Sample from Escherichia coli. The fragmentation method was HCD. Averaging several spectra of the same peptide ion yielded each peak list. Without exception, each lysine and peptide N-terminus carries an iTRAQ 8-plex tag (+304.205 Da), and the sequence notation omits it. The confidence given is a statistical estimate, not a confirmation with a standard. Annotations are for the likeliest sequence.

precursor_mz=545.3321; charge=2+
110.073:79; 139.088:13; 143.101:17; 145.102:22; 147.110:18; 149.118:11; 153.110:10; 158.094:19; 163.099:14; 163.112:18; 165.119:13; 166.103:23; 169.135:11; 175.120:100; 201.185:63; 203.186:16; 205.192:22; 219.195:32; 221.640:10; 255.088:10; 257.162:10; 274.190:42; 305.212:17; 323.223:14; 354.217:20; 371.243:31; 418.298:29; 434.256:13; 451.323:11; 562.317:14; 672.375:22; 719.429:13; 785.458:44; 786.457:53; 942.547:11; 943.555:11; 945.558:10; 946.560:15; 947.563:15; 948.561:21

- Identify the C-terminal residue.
  Arginine, symbol R.

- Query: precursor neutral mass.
  The m/z less the proton mass (1.00728), all multiplied by 2, is 1088.650 Da.

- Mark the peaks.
  y1 at 175.120 | y2 at 274.190 | y3 at 371.243 | y6 at 672.375 | b1 at 418.298 | b4 at 719.429 | y1-NH3 at 158.094 | y2-NH3 at 257.162 | y3-NH3 at 354.217 | tag ion at 305.212

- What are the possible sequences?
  {"LTAEPVR": "99%"}

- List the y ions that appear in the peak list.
  y1, y2, y3 and y6.

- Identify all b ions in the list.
  b1 and b4.

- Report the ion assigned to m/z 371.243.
  The signal at m/z 371.243 is annotated y3: the last 3 residues (PVR), charge 1+.